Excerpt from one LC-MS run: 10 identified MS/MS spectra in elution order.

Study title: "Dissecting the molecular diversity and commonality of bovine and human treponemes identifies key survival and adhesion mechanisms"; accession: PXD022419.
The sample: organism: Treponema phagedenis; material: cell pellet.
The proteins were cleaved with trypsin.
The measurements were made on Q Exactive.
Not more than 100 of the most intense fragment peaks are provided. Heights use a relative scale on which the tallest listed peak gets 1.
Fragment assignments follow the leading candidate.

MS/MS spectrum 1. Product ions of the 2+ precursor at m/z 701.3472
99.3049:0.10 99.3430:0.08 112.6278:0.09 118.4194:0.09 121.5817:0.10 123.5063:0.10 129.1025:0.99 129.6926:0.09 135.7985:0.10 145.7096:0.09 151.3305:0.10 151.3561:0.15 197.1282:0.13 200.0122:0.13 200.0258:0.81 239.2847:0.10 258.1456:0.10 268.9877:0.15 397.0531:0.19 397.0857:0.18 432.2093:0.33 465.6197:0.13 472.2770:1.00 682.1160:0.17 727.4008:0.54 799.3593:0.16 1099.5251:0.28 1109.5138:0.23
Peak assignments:
| m/z | ion |
|---|---|
| 129.1025 | y1-H2O |
| 258.1456 | y2-H2O |
| 432.2093 | b4 |
| 472.2770 | y4 |
| 727.4008 | y7 |
| 1099.5251 | y10 |
| 1109.5138 | b11-NH3 |
Potential peptides:
* SSKEQDSPAPVEK | good, 90%
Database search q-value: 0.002
Residues whose order the peaks leave open: S1-K3, Q5-D6, S7-A9, P10-K13

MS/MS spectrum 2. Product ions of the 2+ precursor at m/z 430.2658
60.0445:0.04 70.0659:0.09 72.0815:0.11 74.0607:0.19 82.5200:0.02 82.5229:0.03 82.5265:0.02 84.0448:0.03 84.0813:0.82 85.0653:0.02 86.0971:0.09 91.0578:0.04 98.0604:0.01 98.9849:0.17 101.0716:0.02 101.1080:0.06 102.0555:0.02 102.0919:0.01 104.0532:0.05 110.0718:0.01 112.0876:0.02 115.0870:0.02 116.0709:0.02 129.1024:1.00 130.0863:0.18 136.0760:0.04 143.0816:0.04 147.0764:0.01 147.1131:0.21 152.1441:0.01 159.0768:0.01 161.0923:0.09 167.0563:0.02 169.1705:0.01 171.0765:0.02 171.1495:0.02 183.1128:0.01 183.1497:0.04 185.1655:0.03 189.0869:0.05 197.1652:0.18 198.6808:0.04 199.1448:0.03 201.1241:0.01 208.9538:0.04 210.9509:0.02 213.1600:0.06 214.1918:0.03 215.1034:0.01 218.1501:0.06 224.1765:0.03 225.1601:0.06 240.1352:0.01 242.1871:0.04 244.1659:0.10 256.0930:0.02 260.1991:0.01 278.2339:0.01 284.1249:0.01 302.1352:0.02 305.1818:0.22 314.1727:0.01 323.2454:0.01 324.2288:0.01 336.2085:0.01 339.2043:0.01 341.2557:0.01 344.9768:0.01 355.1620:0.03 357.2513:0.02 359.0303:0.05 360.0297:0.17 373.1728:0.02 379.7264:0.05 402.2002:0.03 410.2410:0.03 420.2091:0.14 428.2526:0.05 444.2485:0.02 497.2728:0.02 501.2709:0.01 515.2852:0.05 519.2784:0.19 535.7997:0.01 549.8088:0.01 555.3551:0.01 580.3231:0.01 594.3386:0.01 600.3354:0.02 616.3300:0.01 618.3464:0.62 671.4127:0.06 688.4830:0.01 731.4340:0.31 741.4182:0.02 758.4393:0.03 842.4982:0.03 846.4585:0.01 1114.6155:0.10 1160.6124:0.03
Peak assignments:
| m/z | ion |
|---|---|
| 60.0445 | imm(S) |
| 72.0815 | imm(V) |
| 84.0813 | imm(K-NH3) |
| 86.0971 | imm(L/I) |
| 101.1080 | a1 |
| 129.1024 | y1-H2O |
| 130.0863 | y1-NH3 |
| 147.1131 | y1 |
| 201.1241 | y2-NH3 |
| 214.1918 | a2 |
| 218.1501 | y2 |
| 224.1765 | b2-H2O |
| 225.1601 | b2-NH3 |
| 242.1871 | b2 |
| 284.1249 | VDS-H2O internal |
| 302.1352 | VDS internal |
| 305.1818 | y3 |
| 314.1727 | VVD internal |
| 323.2454 | b3-H2O |
| 324.2288 | b3-NH3 |
| 341.2557 | b3 |
| 373.1728 | VDSA internal |
| 402.2002 | y4-H2O |
| 420.2091 | y4 |
| 501.2709 | y5-H2O |
| 519.2784 | y5 |
| 555.3551 | b5 |
| 600.3354 | y6-H2O |
| 618.3464 | y6 |
| 731.4340 | y7 |
Potential peptides:
* KIVVDSAK | firm, 99%
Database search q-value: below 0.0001
Residues whose order the peaks leave open: none

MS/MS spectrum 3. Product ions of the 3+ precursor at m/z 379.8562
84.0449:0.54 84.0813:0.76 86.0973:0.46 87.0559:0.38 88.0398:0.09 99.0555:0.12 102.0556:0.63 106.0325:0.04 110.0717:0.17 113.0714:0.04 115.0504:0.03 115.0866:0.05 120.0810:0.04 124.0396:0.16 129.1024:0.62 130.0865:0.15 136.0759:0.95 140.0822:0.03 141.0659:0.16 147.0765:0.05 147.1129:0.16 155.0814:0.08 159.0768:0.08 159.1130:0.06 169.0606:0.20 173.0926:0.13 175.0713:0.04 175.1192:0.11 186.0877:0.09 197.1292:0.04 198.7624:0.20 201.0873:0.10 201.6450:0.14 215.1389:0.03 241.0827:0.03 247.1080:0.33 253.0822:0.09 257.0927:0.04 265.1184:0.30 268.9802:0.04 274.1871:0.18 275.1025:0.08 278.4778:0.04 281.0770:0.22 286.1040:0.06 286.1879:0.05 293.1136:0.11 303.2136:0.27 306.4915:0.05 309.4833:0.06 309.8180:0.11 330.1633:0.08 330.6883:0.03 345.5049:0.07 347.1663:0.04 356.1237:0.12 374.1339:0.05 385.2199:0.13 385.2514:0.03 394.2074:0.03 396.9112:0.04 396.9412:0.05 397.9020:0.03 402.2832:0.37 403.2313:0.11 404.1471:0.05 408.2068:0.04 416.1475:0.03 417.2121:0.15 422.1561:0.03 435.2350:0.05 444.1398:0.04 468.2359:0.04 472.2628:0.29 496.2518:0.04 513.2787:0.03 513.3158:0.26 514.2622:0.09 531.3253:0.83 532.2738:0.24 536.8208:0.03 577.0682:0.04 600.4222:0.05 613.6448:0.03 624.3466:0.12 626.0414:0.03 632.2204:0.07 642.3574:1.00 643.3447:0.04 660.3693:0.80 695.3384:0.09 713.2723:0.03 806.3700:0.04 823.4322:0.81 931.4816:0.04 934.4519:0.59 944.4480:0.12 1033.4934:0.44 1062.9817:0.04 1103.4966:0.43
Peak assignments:
| m/z | ion |
|---|---|
| 84.0449 | imm(E-H2O) |
| 84.0813 | imm(K-NH3) |
| 87.0559 | a1 |
| 102.0556 | imm(E) |
| 129.1024 | y1-H2O |
| 130.0865 | y1-NH3 |
| 136.0759 | imm(Y) |
| 147.1129 | y1 |
| 169.0606 | b2-NH3 |
| 173.0926 | AE-CO internal |
| 186.0877 | b2 |
| 201.0873 | AE internal |
| 201.6450 | y3++ |
| 265.1184 | EY-CO internal |
| 275.1025 | EY-H2O internal |
| 286.1879 | y2-NH3 |
| 293.1136 | EY internal |
| 303.2136 | y2 |
| 330.6883 | y5++ |
| 385.2199 | EVR internal |
| 402.2832 | y3 |
| 404.1471 | EYE-H2O internal |
| 422.1561 | EYE internal |
| 513.3158 | y4-H2O |
| 514.2622 | EEVR internal |
| 531.3253 | y4 |
| 642.3574 | y5-H2O |
| 643.3447 | y5-NH3 |
| 660.3693 | y5 |
| 823.4322 | y6 |
Potential peptides:
* NAEYEEVRK | firm, 99%
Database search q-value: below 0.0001
Residues whose order the peaks leave open: N1-A2

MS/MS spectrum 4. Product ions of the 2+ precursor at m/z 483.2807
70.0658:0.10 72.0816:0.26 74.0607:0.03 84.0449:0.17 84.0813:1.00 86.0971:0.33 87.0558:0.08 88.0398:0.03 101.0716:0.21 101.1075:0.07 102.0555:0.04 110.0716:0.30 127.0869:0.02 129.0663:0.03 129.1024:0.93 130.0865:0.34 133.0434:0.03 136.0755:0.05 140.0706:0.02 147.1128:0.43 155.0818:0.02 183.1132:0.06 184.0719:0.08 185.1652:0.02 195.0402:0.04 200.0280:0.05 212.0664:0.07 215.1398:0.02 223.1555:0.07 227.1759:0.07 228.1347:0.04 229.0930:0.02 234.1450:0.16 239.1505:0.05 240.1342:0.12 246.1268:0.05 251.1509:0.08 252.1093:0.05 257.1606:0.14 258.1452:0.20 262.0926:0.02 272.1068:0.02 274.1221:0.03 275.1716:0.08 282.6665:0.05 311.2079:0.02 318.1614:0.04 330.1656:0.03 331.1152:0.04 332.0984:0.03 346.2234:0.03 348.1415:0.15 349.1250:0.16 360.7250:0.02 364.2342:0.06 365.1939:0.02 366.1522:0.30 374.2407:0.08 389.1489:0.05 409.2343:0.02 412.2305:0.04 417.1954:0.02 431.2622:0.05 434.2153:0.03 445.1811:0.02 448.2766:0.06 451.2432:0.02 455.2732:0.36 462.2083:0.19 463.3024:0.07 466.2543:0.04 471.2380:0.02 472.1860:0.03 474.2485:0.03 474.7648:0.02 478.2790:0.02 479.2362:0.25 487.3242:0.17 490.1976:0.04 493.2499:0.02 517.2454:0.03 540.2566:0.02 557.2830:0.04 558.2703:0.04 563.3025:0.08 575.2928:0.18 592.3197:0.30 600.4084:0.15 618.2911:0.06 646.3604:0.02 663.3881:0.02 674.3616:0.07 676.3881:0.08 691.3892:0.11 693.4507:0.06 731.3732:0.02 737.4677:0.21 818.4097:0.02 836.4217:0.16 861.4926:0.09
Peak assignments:
| m/z | ion |
|---|---|
| 72.0816 | imm(V) |
| 84.0449 | imm(Q-NH3) |
| 84.0813 | imm(K-NH3) |
| 86.0971 | imm(L/I) |
| 87.0558 | a1 |
| 101.0716 | imm(Q) |
| 101.1075 | imm(K) |
| 110.0716 | imm(H) |
| 129.1024 | y1-H2O |
| 130.0865 | y1-NH3 |
| 147.1128 | y1 |
| 212.0664 | b2-NH3 |
| 223.1555 | HI-CO internal |
| 227.1759 | IL internal |
| 228.1347 | VQ internal |
| 229.0930 | b2 |
| 251.1509 | HI internal |
| 252.1093 | NH internal |
| 257.1606 | y2-H2O |
| 258.1452 | y2-NH3 |
| 275.1716 | y2 |
| 348.1415 | b3-H2O |
| 349.1250 | b3-NH3 |
| 360.7250 | y6-NH3++ |
| 364.2342 | HIL internal |
| 365.1939 | NHI internal |
| 366.1522 | b3 |
| 374.2407 | y3 |
| 451.2432 | a4 |
| 462.2083 | b4-NH3 |
| 463.3024 | HILV internal |
| 474.7648 | prec-NH3++ |
| 478.2790 | NHIL internal |
| 479.2362 | b4 |
| 487.3242 | y4 |
| 575.2928 | b5-NH3 |
| 592.3197 | b5 |
| 600.4084 | y5 |
| 674.3616 | b6-NH3 |
| 691.3892 | b6 |
| 737.4677 | y6 |
Potential peptides:
* NNHILVQK | firm, 99%
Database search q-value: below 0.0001
Residues whose order the peaks leave open: none
Probably mixed in: KC(+57.02)IDTLSK/2 at m/z 482.76, with y2 234.1450, y4 448.2766, b4 517.2454, y5 563.3025, b5 618.2911, y6 676.3881, b6 731.3732, b7 818.4097, y7 836.4217

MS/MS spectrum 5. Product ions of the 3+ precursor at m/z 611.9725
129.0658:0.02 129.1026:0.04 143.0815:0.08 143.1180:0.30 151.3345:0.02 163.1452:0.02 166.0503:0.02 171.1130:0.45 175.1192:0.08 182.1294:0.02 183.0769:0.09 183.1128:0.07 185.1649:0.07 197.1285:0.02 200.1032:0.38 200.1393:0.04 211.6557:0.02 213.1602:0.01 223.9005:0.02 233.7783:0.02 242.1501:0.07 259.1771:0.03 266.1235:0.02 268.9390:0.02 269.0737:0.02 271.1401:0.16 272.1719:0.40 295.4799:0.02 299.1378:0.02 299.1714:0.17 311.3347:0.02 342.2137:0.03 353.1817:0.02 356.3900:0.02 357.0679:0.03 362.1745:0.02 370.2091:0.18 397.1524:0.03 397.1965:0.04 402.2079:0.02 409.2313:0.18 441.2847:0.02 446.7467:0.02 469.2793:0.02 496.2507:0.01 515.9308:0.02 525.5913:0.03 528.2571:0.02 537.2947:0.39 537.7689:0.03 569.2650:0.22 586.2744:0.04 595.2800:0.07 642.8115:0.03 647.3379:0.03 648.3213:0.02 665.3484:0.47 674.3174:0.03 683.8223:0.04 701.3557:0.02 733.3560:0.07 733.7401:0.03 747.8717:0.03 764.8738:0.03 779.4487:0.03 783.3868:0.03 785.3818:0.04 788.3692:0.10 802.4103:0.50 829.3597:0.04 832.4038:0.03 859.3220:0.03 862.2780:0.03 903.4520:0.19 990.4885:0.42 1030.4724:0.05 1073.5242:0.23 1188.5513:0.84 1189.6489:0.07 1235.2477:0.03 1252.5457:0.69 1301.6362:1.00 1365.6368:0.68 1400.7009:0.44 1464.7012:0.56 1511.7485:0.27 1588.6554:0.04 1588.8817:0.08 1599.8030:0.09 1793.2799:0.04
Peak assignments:
| m/z | ion |
|---|---|
| 129.0658 | GA internal |
| 143.0815 | AA internal |
| 143.1180 | a2 |
| 171.1130 | b2 |
| 175.1192 | y1 |
| 185.1649 | VI-CO internal |
| 200.1032 | AQ internal |
| 213.1602 | VI internal |
| 242.1501 | b3 |
| 266.1235 | HQ internal |
| 271.1401 | AAQ internal |
| 272.1719 | y2 |
| 299.1714 | AQV internal |
| 342.2137 | a4 |
| 353.1817 | b4-NH3 |
| 370.2091 | b4 |
| 409.2313 | y3 |
| 441.2847 | a5 |
| 469.2793 | b5 |
| 537.2947 | y5 |
| 569.2650 | y10++ |
| 648.3213 | y6-NH3 |
| 665.3484 | y6 |
| 674.3174 | y12-H2O++ |
| 785.3818 | y7-NH3 |
| 788.3692 | y14-NH3++ |
| 802.4103 | y7 |
| 832.4038 | y15++ |
| 903.4520 | y8 |
| 990.4885 | y9 |
| 1073.5242 | y10-CH4SO |
| 1188.5513 | y11-CH4SO |
| 1252.5457 | y11 |
| 1301.6362 | y12-CH4SO |
| 1365.6368 | y12 |
| 1400.7009 | y13-CH4SO |
| 1464.7012 | y13 |
| 1599.8030 | y15-CH4SO |
Potential peptides:
* VAAQVIDM(+15.99)STHQGAHPR | firm, 99%
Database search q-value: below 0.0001
Residues whose order the peaks leave open: V1-A2, G13-A14

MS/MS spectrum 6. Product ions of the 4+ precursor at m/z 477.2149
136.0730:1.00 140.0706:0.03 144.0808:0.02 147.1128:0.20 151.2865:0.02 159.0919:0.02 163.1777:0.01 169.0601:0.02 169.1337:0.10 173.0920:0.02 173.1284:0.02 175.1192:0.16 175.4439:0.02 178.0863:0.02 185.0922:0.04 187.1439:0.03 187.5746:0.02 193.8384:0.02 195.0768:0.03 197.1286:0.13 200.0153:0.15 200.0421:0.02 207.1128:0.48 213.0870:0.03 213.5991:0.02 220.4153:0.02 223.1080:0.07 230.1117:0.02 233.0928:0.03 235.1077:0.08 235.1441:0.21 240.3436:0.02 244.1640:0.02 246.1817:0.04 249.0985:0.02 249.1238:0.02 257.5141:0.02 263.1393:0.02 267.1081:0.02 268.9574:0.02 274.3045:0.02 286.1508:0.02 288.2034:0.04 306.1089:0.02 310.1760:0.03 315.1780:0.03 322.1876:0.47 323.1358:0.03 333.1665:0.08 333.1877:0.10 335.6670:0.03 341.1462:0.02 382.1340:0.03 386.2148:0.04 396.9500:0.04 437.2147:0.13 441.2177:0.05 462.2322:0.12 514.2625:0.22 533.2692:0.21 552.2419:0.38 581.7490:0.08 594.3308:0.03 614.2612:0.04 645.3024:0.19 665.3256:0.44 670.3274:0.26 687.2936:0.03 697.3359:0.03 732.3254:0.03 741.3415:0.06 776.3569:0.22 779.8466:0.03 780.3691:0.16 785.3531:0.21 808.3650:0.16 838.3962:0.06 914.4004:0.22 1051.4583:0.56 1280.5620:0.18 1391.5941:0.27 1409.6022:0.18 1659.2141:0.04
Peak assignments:
| m/z | ion |
|---|---|
| 175.1192 | y1 |
| 223.1080 | y4-NH3++ |
| 315.1780 | y3-H2O |
| 333.1877 | y3 |
| 335.6670 | y6++ |
| 462.2322 | y4 |
| 533.2692 | y5 |
| 581.7490 | y10-NH3++ |
| 670.3274 | y6 |
| 687.2936 | b11++ |
| 1280.5620 | y11 |
Potential peptides:
* IYSFDTEHENHAEASR | good, 90%
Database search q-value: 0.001
Residues whose order the peaks leave open: I1-D5, T6-N10, A14-S15
Probably mixed in: ERLDMYK/2 at m/z 477.74, with y1 147.1128, b2 286.1508, y2 310.1760, y3 441.2177, b4 514.2625, b5 645.3024, b6 808.3650

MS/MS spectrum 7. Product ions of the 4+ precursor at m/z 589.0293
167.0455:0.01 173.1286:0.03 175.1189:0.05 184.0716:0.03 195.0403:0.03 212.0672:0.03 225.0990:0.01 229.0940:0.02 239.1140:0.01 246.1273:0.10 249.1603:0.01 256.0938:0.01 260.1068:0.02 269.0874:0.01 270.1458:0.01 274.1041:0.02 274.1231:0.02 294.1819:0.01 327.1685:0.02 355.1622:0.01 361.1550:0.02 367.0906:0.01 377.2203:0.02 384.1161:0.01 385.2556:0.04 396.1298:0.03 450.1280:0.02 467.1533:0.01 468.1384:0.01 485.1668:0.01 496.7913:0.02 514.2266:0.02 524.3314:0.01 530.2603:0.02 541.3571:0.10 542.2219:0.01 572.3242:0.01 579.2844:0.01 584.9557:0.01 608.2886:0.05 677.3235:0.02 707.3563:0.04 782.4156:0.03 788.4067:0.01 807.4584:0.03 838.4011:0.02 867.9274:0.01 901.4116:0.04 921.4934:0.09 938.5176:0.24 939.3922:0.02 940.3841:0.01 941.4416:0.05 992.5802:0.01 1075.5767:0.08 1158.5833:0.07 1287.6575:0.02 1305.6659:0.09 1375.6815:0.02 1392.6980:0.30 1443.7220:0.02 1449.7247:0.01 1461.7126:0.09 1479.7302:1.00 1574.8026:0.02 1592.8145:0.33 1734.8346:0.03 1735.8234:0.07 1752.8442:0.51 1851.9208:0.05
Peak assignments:
| m/z | ion |
|---|---|
| 175.1189 | y1 |
| 212.0672 | b2-NH3 |
| 229.0940 | b2 |
| 239.1140 | TH internal |
| 246.1273 | C(+57.02)I-CO internal |
| 256.0938 | GDT-H2O internal |
| 260.1068 | VC(+57.02) internal |
| 269.0874 | b3-NH3 |
| 274.1041 | GDT internal |
| 274.1231 | C(+57.02)I internal |
| 361.1550 | TVC(+57.02) internal |
| 384.1161 | b4-NH3 |
| 385.2556 | y3 |
| 485.1668 | b5-NH3 |
| 524.3314 | y4-NH3 |
| 541.3571 | y4 |
| 584.9557 | y15+++ |
| 867.9274 | y15-H2O++ |
| 921.4934 | y8-NH3 |
| 938.5176 | y8 |
| 1075.5767 | y9 |
| 1287.6575 | y11-H2O |
| 1305.6659 | y11 |
| 1375.6815 | y12-NH3 |
| 1392.6980 | y12 |
| 1461.7126 | y13-H2O |
| 1479.7302 | y13 |
| 1574.8026 | y14-H2O |
| 1592.8145 | y14 |
| 1734.8346 | y15-H2O |
| 1735.8234 | y15-NH3 |
| 1752.8442 | y15 |
| 1851.9208 | y16 |
Potential peptides:
* NNGDTVC(+57.02)ISSETHPNADRPLR | firm, 99%
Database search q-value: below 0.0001
Residues whose order the peaks leave open: G3-T5, E11-T12, P14-D17, P19-L20

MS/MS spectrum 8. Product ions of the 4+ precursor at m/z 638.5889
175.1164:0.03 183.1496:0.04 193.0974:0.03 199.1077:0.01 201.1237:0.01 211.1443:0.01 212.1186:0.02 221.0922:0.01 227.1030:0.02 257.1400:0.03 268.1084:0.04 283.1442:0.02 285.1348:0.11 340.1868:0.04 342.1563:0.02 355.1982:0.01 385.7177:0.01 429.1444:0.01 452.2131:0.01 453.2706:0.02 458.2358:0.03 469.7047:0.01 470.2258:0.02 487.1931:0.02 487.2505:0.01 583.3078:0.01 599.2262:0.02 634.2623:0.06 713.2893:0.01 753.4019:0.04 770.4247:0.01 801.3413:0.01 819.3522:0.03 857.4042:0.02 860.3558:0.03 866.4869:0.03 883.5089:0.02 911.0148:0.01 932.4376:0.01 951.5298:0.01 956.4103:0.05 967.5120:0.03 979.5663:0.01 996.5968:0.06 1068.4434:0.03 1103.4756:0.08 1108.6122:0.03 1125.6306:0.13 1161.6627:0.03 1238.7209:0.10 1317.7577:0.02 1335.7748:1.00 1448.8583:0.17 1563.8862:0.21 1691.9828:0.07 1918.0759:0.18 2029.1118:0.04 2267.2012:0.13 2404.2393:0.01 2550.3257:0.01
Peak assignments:
| m/z | ion |
|---|---|
| 175.1164 | y1 |
| 183.1496 | IP-CO internal |
| 193.0974 | GY-CO internal |
| 199.1077 | EP-CO internal |
| 211.1443 | IP internal |
| 221.0922 | GY internal |
| 227.1030 | EP internal |
| 257.1400 | a2 |
| 285.1348 | b2 |
| 340.1868 | PIE internal |
| 342.1563 | b3 |
| 355.1982 | PEK internal |
| 385.7177 | y7++ |
| 453.2706 | IPIE internal |
| 458.2358 | y4 |
| 470.2258 | PEKD internal |
| 487.1931 | HGYE internal |
| 583.3078 | PEKDI internal |
| 634.2623 | b5 |
| 753.4019 | y7-NH3 |
| 770.4247 | y7 |
| 860.3558 | b7 |
| 866.4869 | y8-NH3 |
| 883.5089 | y8 |
| 911.0148 | y16++ |
| 979.5663 | y9-NH3 |
| 996.5968 | y9 |
| 1103.4756 | b9 |
| 1108.6122 | y10-NH3 |
| 1125.6306 | y10 |
| 1238.7209 | y11 |
| 1317.7577 | y12-H2O |
| 1335.7748 | y12 |
| 1448.8583 | y13 |
| 1563.8862 | y14 |
| 1691.9828 | y15 |
| 1918.0759 | y17 |
| 2029.1118 | y18-H2O |
| 2267.2012 | y20 |
Potential peptides:
* FHGYEPEKDIPIEIIGVRPGER | firm, 99%
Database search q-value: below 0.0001
Residues whose order the peaks leave open: F1-H2, Y4-E5, G16-R18, P19-E21

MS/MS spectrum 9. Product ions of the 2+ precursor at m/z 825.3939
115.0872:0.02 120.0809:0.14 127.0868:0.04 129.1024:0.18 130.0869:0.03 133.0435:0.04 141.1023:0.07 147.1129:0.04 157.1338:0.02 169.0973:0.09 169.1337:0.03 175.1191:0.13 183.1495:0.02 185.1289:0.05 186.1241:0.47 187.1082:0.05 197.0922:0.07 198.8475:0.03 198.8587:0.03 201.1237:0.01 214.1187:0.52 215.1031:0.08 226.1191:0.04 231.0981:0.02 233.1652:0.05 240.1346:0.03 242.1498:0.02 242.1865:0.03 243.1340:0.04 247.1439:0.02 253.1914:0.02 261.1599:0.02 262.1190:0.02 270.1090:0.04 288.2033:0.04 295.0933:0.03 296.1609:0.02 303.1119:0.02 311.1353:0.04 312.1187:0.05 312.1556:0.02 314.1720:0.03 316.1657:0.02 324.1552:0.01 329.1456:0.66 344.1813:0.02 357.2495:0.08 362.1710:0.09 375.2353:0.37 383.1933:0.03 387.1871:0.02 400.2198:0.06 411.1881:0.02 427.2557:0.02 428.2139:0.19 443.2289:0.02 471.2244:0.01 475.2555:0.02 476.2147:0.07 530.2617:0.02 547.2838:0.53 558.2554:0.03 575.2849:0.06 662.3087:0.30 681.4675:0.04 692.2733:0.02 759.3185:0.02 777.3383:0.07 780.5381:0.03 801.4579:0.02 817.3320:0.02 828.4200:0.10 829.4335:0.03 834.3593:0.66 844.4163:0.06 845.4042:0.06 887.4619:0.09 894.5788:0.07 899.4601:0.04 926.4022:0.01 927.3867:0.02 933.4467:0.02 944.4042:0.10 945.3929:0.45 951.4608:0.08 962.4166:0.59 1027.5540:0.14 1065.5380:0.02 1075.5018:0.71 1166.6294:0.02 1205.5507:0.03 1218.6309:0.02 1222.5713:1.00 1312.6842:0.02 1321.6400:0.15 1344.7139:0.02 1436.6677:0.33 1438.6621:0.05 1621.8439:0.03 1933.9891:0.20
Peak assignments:
| m/z | ion |
|---|---|
| 120.0809 | imm(F) |
| 175.1191 | y1 |
| 186.1241 | a2 |
| 187.1082 | VD-CO internal |
| 197.0922 | b2-NH3 |
| 201.1237 | SI internal |
| 214.1187 | b2 |
| 215.1031 | VD internal |
| 233.1652 | FI-CO internal |
| 242.1498 | IQ internal |
| 247.1439 | VF internal |
| 261.1599 | FI internal |
| 288.2033 | y2 |
| 311.1353 | b3-H2O |
| 312.1187 | b3-NH3 |
| 314.1720 | VDV internal |
| 329.1456 | b3 |
| 362.1710 | DVF internal |
| 375.2353 | y3 |
| 400.2198 | a4 |
| 411.1881 | b4-NH3 |
| 428.2139 | b4 |
| 475.2555 | DVFI internal |
| 530.2617 | y5-NH3 |
| 547.2838 | y5 |
| 558.2554 | b5-NH3 |
| 575.2849 | b5 |
| 662.3087 | y6 |
| 777.3383 | y7 |
| 817.3320 | y8-NH3 |
| 834.3593 | y8 |
| 944.4042 | y9-H2O |
| 945.3929 | y9-NH3 |
| 962.4166 | y9 |
| 1075.5018 | y10 |
| 1205.5507 | y11-NH3 |
| 1222.5713 | y11 |
| 1321.6400 | y12 |
| 1436.6677 | y13 |
Potential peptides:
* NVDVFIQGDDGDSIR | firm, 99%
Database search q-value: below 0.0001
Residues whose order the peaks leave open: N1-V2, G11-D12

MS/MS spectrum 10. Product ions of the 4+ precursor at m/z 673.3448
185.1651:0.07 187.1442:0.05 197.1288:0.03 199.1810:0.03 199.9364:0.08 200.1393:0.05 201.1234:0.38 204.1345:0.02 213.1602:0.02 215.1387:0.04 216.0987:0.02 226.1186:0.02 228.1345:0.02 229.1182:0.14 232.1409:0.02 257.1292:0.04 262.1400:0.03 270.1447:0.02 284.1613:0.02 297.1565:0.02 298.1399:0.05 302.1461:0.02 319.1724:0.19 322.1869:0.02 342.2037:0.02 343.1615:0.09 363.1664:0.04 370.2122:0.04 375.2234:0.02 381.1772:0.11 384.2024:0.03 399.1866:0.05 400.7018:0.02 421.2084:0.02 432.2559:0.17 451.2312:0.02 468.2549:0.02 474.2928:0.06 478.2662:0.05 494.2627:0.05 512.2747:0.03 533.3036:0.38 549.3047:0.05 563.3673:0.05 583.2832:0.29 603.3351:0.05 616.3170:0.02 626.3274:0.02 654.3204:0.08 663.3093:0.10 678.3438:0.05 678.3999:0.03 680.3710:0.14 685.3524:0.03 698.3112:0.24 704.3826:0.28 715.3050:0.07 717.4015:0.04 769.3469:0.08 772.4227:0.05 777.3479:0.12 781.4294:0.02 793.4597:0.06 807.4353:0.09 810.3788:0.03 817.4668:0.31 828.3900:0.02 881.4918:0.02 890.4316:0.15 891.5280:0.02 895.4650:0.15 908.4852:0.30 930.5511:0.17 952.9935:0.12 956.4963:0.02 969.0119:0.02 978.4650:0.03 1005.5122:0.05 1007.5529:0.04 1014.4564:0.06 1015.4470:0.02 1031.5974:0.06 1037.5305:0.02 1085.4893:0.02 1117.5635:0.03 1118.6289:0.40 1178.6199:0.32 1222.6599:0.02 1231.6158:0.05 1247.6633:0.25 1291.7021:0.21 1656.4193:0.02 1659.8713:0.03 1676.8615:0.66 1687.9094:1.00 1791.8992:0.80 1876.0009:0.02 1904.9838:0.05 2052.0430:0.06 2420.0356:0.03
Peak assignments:
| m/z | ion |
|---|---|
| 200.1393 | y3-NH3++ |
| 384.2024 | b3 |
| 563.3673 | y4 |
| 678.3999 | y5 |
| 715.3050 | b6 |
| 807.4353 | y6 |
| 810.3788 | b7-H2O |
| 828.3900 | b7 |
| 908.4852 | y7 |
| 1007.5529 | y8 |
| 1014.4564 | b9 |
| 1085.4893 | b10 |
| 1178.6199 | y10 |
| 1291.7021 | y11 |
| 1659.8713 | y15-NH3 |
Potential peptides:
* FVHDESLADANTVIGNVTEDFIKR | firm, 99%
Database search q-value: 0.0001
Residues whose order the peaks leave open: F1-H3, D4-S6, A8-D9, N11-V13, G15-N16, F21-R24
Probably mixed in: EVSTLITEVLDK/2 at m/z 673.87, with b2 229.1182, y2 262.1400, y3 375.2234, y4 474.2928, y5 603.3351, y6 704.3826, y7 817.4668, y8 930.5511, y9 1031.5974, y10 1118.6289